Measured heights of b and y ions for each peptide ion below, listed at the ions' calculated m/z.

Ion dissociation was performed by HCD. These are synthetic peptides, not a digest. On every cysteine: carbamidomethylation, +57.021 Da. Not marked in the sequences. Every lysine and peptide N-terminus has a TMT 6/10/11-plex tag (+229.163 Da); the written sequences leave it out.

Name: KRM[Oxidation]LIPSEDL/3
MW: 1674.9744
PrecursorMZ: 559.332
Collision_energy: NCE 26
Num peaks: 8
132.102 37 y1
247.129 51 y2
502.328 10 b4++
558.870 100 b5++
560.256 35 y5
650.912 18 b7++
715.434 69 b8++
772.947 96 b9++

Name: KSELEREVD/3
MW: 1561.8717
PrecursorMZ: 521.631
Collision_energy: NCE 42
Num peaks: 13
134.045 18 y1
233.113 9 y2
294.218 13 b1++
337.734 13 b2++
402.255 100 b3++
458.797 61 b4++
518.257 28 y4
523.318 91 b5++
587.428 3 b1
760.384 18 y6
803.503 3 b3
976.458 19 y8
1045.629 3 b5

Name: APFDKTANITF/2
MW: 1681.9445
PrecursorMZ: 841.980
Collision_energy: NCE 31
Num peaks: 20
166.086 3 y1
267.134 6 y2
301.207 53 b1
509.310 7 b5++
545.328 3 b3
559.834 8 b6++
595.353 19 b7++
643.353 2 y9++
652.374 100 b8++
660.355 41 b4
691.880 7 y10++
708.916 79 b9++
759.440 65 b10++
1023.604 37 y7
1118.661 3 b6
1138.631 5 y8
1189.698 4 b7
1303.741 5 b8
1382.752 70 y10
1416.825 3 b9

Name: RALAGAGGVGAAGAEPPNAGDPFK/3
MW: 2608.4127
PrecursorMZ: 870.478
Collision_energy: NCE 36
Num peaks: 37
310.702 4 y3++
376.276 14 y1
386.271 2 b1
442.269 4 b8++
491.803 5 b9++
520.314 23 b10++
523.344 5 y2
537.793 10 y8++
555.833 24 b11++
570.393 1 b3
586.319 68 y9++
591.351 18 b12++
619.862 40 b13++
620.397 100 y3
655.381 23 b14++
719.902 29 b15++
735.424 5 y4
768.428 8 b16++
769.488 1 b6
792.445 12 y5
826.510 1 b7
863.482 8 y6
873.976 2 b18++
883.531 4 b8
909.495 1 b19++
977.525 7 y7
982.600 4 b9
995.519 2 b21++
1039.621 4 b10
1074.578 16 y8
1110.658 5 b11
1171.631 25 y9
1181.695 5 b12
1238.717 5 b13
1300.673 1 y10
1309.754 8 b14
1438.796 35 b15

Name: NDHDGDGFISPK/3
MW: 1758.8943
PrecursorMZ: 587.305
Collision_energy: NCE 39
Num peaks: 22
237.168 21 y2++
280.684 2 y3++
298.653 17 b3++
344.213 5 b1
356.167 47 b4++
376.276 63 y1
384.677 22 b5++
442.191 61 b6++
459.240 43 b2
470.702 100 b7++
473.328 94 y2
544.236 8 b8++
560.361 51 y3
596.299 14 b3
673.445 15 y4
711.326 9 b4
768.347 1 b5
820.513 2 y5
877.534 3 y6
883.374 8 b6
940.396 10 b7
1087.464 4 b8

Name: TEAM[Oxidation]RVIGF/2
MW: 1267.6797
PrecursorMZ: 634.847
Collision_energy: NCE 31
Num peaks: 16
166.086 27 y1
223.108 44 y2
331.218 39 b1
336.192 16 y3
417.721 44 b5++
435.260 23 y4
460.260 83 b2
467.255 19 b6++
523.797 48 b7++
531.298 70 b3
552.308 25 b8++
591.361 32 y5
678.333 14 b4
809.434 21 y7
938.476 21 y8
1046.587 100 b7

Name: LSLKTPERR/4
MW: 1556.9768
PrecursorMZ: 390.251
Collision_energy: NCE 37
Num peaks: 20
166.114 46 y2++
175.119 99 y1
279.161 16 y4++
329.685 3 y5++
331.220 8 y2
343.254 33 b1
376.907 2 y7+++
405.917 12 y8+++
430.286 100 b2
450.818 80 b4++
460.263 3 y3
461.962 13 b8+++
501.342 13 b5++
508.314 5 y6++
543.370 18 b3
557.315 17 y4
564.856 3 y7++
608.372 10 y8++
614.389 10 b7++
658.363 5 y5

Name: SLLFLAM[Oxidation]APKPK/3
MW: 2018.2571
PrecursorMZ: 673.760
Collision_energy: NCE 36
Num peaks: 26
317.202 23 b1
376.276 6 y1
430.286 31 b2
464.323 100 y4++
473.328 88 y2
499.842 35 y5++
543.370 48 b3
573.359 7 y6++
608.878 8 y7++
665.420 6 y8++
690.439 70 b4
738.954 7 y9++
773.975 9 b10++
795.496 6 y10++
803.523 43 b5
830.586 5 y3
852.038 2 y11++
874.560 43 b6
927.639 64 y4
998.676 20 y5
1021.595 10 b7
1092.632 9 b8
1145.712 3 y6
1216.749 4 y7
1329.833 3 y8
1643.996 3 b11

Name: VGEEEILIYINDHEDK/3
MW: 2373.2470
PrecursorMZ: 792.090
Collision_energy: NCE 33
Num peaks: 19
329.239 14 b1
376.276 100 y1
379.206 71 y4++
436.719 29 y5++
491.303 71 y2
493.741 43 y6++
550.283 43 y7++
620.345 86 y3
631.814 29 y8++
644.345 14 b4
757.404 71 y4
773.388 100 b5
872.431 29 y5
886.472 100 b6
986.474 71 y6
999.556 100 b7
1099.558 29 y7
1112.640 57 b8
1262.621 29 y8

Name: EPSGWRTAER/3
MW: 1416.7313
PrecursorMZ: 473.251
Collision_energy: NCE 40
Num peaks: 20
175.119 100 y1
304.162 6 y2
316.677 3 y5++
359.213 95 b1
375.199 20 y3
409.717 3 y6++
438.228 5 y7++
456.266 10 b2
471.753 11 b6++
476.246 54 y4
481.744 4 y8++
530.270 79 y9++
543.298 22 b3
557.796 8 b8++
600.319 56 b4
622.317 15 b9++
786.398 8 b5
875.448 1 y7
962.480 2 y8
1059.533 6 y9

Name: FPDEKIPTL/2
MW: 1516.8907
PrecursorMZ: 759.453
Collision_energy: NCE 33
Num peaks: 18
233.150 5 y2
330.202 23 y3
377.239 89 b1
443.286 3 y4
474.291 1 b2
538.313 39 b5++
571.337 6 y8++
589.318 42 b3
594.855 100 b6++
643.381 6 b7++
693.905 21 b8++
718.361 9 b4
800.544 6 y5
929.587 21 y6
1044.614 2 y7
1075.619 6 b5
1141.667 41 y8
1188.703 7 b6